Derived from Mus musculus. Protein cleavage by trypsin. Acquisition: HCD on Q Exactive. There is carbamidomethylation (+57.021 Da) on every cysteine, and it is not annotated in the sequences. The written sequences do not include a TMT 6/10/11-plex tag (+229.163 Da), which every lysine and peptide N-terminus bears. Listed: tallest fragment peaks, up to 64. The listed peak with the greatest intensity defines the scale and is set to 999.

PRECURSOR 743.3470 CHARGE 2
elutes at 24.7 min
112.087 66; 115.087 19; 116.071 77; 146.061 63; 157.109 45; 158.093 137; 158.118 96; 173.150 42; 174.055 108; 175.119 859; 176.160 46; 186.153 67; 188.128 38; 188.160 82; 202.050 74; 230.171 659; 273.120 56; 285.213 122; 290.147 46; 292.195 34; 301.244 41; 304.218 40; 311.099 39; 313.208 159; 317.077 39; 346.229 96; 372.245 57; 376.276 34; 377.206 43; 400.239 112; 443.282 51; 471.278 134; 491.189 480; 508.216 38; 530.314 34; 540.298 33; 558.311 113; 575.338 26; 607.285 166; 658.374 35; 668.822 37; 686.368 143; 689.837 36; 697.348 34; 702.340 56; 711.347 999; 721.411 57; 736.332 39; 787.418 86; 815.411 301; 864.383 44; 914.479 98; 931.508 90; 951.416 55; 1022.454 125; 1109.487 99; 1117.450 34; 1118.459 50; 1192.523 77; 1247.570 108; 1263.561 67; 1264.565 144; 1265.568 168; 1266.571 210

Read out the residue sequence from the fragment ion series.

With m/z 743.3470 and charge 2+, the precursor has a neutral mass of 1484.679 Da.

y ladder as read from the C-terminus, with water plus a proton (19.018) as the base:
y1 175.119: +156.101 = R
y2 290.147: +115.028 = D
y? 508.216: +218.069 = a mass that would fit A + M(+15.99), or M + S
y? 607.285: +99.069 = V
y? 736.332: +129.047 = E
y? 864.383: +128.051 = Q
y? 951.416: +87.033 = S
y? 1022.454: +71.038 = A
y? 1109.487: +87.033 = S
From the last y ion up to MH+: 376.20 = M(+15.99) with the terminal +229.16

Result: M(ox)SASQEV<218.069>DR, incomplete where a mass is shown.

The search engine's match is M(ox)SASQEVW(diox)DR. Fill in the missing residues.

218.069 Da is W(diox), whose residues add up to 218.069.
Calculated mass 1484.677 Da; observed 1484.679 Da.

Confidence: fairly confident
Annotation:
ion	m/z
Imm-R-NH3	112.087
y(1)-H2O	157.109
y(1)-NH3	158.093
y(1)	175.119
whole tag	230.171
y(2)-NH3	273.120
y(2)	290.147
b(1)	377.206
b(2)-CH4SO	400.239
b(3)-CH4SO	471.278
y(3)-NH3	491.189
y(3)	508.216
b(4)-CH4SO	558.311
y(4)	607.285
b(5)-CH4SO	686.368
parent-CH4SO++	711.347
y(5)	736.332
b(6)-CH4SO	815.411
y(6)	864.383
b(7)-CH4SO	914.479
y(7)	951.416
y(8)	1022.454
y(9)	1109.487
b(9)-CH4SO	1247.570